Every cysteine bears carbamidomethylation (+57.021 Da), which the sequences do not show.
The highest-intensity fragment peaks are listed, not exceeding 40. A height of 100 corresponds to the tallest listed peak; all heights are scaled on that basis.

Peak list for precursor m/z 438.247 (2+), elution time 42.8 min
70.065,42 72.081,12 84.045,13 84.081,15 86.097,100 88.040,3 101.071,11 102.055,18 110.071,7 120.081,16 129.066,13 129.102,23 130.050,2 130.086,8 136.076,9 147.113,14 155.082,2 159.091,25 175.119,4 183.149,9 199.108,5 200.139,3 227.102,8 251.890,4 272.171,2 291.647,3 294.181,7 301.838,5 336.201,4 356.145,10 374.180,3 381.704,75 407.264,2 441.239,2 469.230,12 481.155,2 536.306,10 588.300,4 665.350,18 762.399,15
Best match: LPEELFK
Estimated probability: 0.99
Modifications: none; Chemical formula: C42H66N8O12; Monoisotopic mass: 874.4800 Da; Matched intensity: 78%; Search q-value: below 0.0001; Source protein: ATP-dependent RNA helicase (SMACR_00881, A0A8S8ZN63); Location: 510-516; Measured neutral mass: 874.479 Da; Stretches of unproven order: none
Peak identities:
70.065,42 [imm P] 72.081,12 [none] 84.045,13 [imm E-H2O] 84.081,15 [imm K-NH3] 86.097,100 [imm L/I] 88.040,3 [none] 101.071,11 [none] 102.055,18 [imm E] 110.071,7 [none] 120.081,16 [imm F] 129.066,13 [none] 129.102,23 [y1-H2O] 130.050,2 [none] 130.086,8 [y1-NH3] 136.076,9 [none] 147.113,14 [y1] 155.082,2 [none] 159.091,25 [none] 175.119,4 [none] 183.149,9 [a2] 199.108,5 [internal PE-CO] 200.139,3 [none] 227.102,8 [internal PE] 251.890,4 [none] 272.171,2 [none] 291.647,3 [none] 294.181,7 [y2] 301.838,5 [none] 336.201,4 [none] 356.145,10 [internal PEE] 374.180,3 [none] 381.704,75 [y6^2] 407.264,2 [y3] 441.239,2 [none] 469.230,12 [b4] 481.155,2 [none] 536.306,10 [y4] 588.300,4 [none] 665.350,18 [y5] 762.399,15 [y6]

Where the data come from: Material from Sordaria macrospora was analysed. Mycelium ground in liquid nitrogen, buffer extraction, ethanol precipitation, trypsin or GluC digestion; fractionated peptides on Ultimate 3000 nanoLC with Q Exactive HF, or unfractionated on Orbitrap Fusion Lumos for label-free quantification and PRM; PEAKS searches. Recorded for this sample: strain: R19027 (wild type); genotype: wild type; genome: PRJNA391581; material: mycelium; time: 7 days; medium: BMM liquid medium; method: trypsin digestion, pH 8. Enzyme used for proteolysis: trypsin.